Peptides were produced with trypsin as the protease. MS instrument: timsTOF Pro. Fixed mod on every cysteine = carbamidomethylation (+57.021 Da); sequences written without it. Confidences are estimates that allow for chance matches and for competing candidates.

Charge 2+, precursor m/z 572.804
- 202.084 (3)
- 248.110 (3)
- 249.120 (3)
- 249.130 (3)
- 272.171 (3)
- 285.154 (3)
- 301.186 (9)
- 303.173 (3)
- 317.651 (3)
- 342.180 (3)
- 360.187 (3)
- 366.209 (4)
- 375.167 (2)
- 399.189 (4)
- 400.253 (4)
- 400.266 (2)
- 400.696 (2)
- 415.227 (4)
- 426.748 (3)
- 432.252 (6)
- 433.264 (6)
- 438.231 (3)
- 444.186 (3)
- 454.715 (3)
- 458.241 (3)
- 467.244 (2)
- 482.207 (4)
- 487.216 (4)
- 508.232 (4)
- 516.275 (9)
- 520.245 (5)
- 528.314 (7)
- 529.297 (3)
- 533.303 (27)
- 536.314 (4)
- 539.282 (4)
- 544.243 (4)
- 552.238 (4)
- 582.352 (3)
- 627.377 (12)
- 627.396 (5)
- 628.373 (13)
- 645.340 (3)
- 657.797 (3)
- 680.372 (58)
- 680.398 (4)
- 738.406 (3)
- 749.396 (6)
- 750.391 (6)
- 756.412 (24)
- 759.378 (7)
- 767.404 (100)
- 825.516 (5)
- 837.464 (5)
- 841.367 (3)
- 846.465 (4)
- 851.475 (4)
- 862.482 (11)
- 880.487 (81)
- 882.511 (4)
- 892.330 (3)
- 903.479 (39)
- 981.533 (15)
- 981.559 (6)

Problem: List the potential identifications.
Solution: YTLSFTGSIR 99%

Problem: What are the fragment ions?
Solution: 360.187 b3-H2O, 415.227 y4-NH3, 432.252 y4, 516.275 y5-NH3, 533.303 y5, 680.372 y6, 749.396 y7-H2O, 767.404 y7, 862.482 y8-H2O, 880.487 y8, 981.533 y9
Apparently also in the isolation window: LEFEVQVGPK, 2+, precursor 573.31. Ions: 301.186 y3, 400.253 y4, 528.314 y5, 627.377 y6